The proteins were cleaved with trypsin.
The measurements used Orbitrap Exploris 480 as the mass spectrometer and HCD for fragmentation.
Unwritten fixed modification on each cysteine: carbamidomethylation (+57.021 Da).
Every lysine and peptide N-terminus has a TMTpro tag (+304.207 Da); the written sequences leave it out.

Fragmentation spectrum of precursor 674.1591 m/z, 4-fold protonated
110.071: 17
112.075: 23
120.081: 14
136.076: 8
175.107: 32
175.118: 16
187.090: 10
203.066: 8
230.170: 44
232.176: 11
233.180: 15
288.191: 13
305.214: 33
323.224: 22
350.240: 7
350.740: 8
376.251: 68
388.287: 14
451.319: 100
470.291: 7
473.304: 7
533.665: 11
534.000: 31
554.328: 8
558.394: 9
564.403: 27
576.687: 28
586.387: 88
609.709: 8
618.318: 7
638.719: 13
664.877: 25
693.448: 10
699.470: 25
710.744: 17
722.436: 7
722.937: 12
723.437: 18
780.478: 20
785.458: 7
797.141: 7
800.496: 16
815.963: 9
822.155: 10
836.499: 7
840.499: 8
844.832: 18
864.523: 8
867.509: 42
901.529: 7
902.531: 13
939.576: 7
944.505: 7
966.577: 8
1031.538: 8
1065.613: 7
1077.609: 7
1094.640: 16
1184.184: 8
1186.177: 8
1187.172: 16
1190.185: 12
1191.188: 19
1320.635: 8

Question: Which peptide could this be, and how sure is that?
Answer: SKDKLDQVSSEIK (99%)

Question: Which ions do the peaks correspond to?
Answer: y1+ 451.319 | y5+ 867.509 | whole tag 305.214 | b6+++ 534.000 | b7+++ 576.687 | y2+ 564.403 | y4+ 780.478 | b11+++ 710.744 | b6++ 800.496 | y7+ 1094.640 | b9+++ 638.719 | y3+ 693.448 | b7++ 864.523 | b8+++ 609.709 | y6+ 966.577 | b3++ 470.291 | b11++ 1065.613 | y7-NH3+ 1077.609 | b3+ 939.576

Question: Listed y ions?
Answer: y1, y2, y3, y4, y5, y6 and y7.

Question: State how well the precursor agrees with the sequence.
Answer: The m/z calculates to 674.1602, so the error is -1.6 ppm.

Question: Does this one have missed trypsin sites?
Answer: Missed after K2 and K4; count 2.